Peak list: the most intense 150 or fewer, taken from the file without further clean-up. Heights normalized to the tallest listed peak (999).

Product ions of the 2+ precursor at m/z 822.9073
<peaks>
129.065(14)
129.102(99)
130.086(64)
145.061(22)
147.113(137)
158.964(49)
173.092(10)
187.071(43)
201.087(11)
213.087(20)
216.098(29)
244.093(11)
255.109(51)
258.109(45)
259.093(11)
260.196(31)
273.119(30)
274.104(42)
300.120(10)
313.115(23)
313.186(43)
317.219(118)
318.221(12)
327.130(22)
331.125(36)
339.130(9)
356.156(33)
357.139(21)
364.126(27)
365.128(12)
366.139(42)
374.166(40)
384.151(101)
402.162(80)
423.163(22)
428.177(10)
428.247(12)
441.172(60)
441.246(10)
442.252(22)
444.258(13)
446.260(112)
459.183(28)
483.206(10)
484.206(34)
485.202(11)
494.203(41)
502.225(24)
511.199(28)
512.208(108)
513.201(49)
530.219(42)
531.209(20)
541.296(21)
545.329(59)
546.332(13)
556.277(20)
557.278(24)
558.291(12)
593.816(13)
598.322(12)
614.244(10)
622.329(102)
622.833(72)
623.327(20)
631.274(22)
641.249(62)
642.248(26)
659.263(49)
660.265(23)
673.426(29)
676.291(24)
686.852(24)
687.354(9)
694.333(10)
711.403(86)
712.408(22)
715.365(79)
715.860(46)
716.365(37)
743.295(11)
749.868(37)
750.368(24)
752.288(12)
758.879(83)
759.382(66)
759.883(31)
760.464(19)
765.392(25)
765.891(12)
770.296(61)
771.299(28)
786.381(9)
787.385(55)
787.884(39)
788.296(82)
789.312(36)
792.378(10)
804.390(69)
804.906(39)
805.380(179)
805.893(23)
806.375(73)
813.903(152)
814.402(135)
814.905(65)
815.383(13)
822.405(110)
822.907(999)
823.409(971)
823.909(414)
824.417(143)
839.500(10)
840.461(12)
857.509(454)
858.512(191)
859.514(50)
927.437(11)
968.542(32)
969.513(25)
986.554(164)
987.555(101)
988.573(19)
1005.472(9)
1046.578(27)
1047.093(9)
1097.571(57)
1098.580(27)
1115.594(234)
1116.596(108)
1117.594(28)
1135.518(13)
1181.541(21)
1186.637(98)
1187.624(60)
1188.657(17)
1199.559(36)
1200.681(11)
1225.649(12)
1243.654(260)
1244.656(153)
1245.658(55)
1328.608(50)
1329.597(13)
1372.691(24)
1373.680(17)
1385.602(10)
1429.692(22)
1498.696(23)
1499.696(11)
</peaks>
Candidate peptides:
* AGSGEGAEEPSKVEGLK, 0.99
PTMs: none | Elemental formula: C68H113N19O28 | Matched intensity: 82% | Cleavages seen: 16 of 16 | Precursor neutral mass: 1643.800 Da | Order taken from the database: none
Peak labels: 129.065: b2, 129.102: y1-H2O, 130.086: y1-NH3, 145.061: int(GS), 147.113: y1, 173.092: int(AE-CO), 187.071: int(GE), 201.087: int(AE), 216.098: b3, 244.093: int(GEG), 255.109: b4-H2O, 258.109: int(EGA), 259.093: int(EE), 260.196: y2, 273.119: b4, 274.104: int(SGE), 313.186: int(PSK), 317.219: y3, 318.221: y3 13C, 331.125: int(GSGE), 374.166: a5, 384.151: b5-H2O, 402.162: b5, 428.247: y4-H2O, 441.172: b6-H2O, 446.260: y4, 459.183: b6, 502.225: a7, 512.208: b7-H2O, 530.219: b7, 541.296: int(PSKVE), 545.329: y5, 546.332: y5 13C, 593.816: y11(2+), 598.322: int(PSKVEG), 622.329: y12(2+), 622.833: y12(2+) 13C, 641.249: b8-H2O, 642.248: b8-H2O 13C, 659.263: b8, 660.265: b8 13C, 673.426: y6, 686.852: y13(2+), 687.354: y13(2+) 13C, 715.365: y14(2+), 715.860: y14(2+) 13C, 716.365: y14(2+) 13C2, 758.879: y15(2+), 759.382: y15(2+) 13C, 759.883: y15(2+) 13C2, 760.464: y7, 770.296: b9-H2O, 771.299: b9-H2O 13C, 787.385: y16(2+), 787.884: y16(2+) 13C, 788.296: b9, 813.903: precursor-H2O(2+), 814.402: precursor-H2O(2+) 13C, 814.905: precursor-H2O(2+) 13C2, 822.907: precursor(2+), 823.409: precursor(2+) 13C, 823.909: precursor(2+) 13C2, 824.417: precursor(2+) 13C3, 839.500: y8-H2O, 857.509: y8, 858.512: y8 13C, 859.514: y8 13C2, 968.542: y9-H2O, 969.513: y9-NH3, 986.554: y9, 987.555: y9 13C, 1097.571: y10-H2O, 1098.580: y10-H2O 13C, 1115.594: y10, 1116.596: y10 13C, 1117.594: y10 13C2, 1181.541: b13-H2O, 1186.637: y11, 1199.559: b13, 1225.649: y12-H2O, 1243.654: y12, 1244.656: y12 13C, 1245.658: y12 13C2, 1328.608: b14, 1372.691: y13, 1385.602: b15, 1498.696: b16, 1499.696: b16 13C

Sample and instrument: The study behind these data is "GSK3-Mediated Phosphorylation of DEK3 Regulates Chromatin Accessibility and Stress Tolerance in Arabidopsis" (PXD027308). Organism: Arabidopsis thaliana. Experimental condition: material: seedling nuclei; time: 10 days old; genotype: DEK3-GFP wild type; treatment: GFP immunoprecipitation; extract: anti-GFP pull-down of cross-linked nuclear extract. Proteolytic enzyme: trypsin. Data were collected with HCD fragmentation on Q Exactive.